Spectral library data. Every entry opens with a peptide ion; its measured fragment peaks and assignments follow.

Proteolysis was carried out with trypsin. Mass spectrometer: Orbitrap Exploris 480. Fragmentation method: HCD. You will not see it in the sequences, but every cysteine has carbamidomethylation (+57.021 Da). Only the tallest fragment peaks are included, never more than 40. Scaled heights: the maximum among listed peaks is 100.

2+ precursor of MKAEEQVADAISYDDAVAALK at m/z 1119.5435
124.397 11
124.452 14
129.102 26 y_1-18
147.112 12 y_1
260.196 12 y_2
261.155 11
331.234 13 y_3
402.270 22 y_4
481.237 11
568.271 25
572.373 14 y_6
589.263 13 b_5
662.280 13
667.339 13 y_13-18(2+)
717.322 14 b_6
759.292 11
802.417 14
816.390 35 b_7
871.415 12
872.385 16
879.419 88
887.430 18 b_8
889.407 29
985.460 12
994.445 24
1002.463 33 b_9
1052.523 51 y_10
1073.503 24
1095.493 37
1111.044 23 parent-17(2+)
1165.612 22 y_11
1166.535 68
1186.575 27 b_11
1236.646 26 y_12
1237.575 100
1350.652 55
1422.711 52 y_14
1463.740 18
1521.775 20 y_15
1577.782 23
Confidence: good

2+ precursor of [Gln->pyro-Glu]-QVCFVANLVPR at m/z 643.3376
102.055 26
110.072 12
112.051 15
120.081 59 imm(F)
129.102 47
133.043 33 imm(C(cam))
136.062 15
136.076 20
147.113 13
152.056 22
157.134 20
173.129 17
175.119 18 y_1
185.165 68 internal LV-28
197.128 12 internal VP
201.122 18
211.144 13
213.159 32 internal LV
244.130 12
256.165 28
272.171 72 y_2
369.249 15
371.138 100 b_3
371.234 23 y_3
427.193 18
518.204 36 b_4
529.302 13
598.370 31 y_5
617.274 17 b_5
645.341 14
669.405 98 y_6
715.384 18
752.400 21
756.414 32
764.922 13
768.472 49 y_7
804.932 29
805.441 71
915.454 49 b_8
918.524 27
Confidence: firm